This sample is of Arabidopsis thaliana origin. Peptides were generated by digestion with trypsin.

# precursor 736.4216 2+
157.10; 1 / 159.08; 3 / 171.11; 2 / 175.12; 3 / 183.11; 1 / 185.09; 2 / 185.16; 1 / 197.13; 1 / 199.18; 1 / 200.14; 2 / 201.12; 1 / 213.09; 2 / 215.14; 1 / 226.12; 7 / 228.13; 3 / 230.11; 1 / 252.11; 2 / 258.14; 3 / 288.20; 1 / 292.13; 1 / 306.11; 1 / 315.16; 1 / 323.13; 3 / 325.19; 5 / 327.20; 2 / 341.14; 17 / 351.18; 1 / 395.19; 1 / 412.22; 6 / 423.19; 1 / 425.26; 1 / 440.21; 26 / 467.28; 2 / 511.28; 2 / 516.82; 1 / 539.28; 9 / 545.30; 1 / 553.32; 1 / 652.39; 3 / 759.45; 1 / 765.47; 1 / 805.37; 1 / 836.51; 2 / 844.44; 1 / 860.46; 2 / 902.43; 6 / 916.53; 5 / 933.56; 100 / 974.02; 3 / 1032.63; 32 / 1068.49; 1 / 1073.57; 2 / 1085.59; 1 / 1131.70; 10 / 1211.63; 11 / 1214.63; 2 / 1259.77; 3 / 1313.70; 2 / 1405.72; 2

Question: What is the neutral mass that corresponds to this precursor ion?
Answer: 1470.829 Da, where the mass equals 2 times (m/z − 1.00728).

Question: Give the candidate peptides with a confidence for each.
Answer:
#1 DPQVVPALVQHLR 99%

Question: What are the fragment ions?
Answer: 175.12 y1, 185.09 a2, 197.13 internal-VP, 200.14 internal-QV-CO, 213.09 b2, 228.13 internal-QV, 288.20 y2, 323.13 b3-H2O, 325.19 internal-PQV, 327.20 internal-QVV, 341.14 b3, 412.22 a4, 423.19 b4-NH3, 425.26 y3, 440.21 b4, 467.28 y8^2, 511.28 a5, 516.82 y9^2, 539.28 b5, 553.32 y4, 652.39 y5, 765.47 y6, 836.51 y7, 916.53 y8-NH3, 933.56 y8, 1032.63 y9, 1131.70 y10, 1259.77 y11

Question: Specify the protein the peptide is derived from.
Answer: ARM repeat superfamily protein (IMB4, Q8W498), residues 33 to 45 (other genes whose proteins hold it: 2).

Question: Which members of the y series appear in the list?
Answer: y1, y2, y3, y4, y5, y6, y7, y8, y9, y10 and y11.

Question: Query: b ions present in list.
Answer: b2, b3, b4 and b5.

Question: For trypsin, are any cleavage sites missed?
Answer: There are none.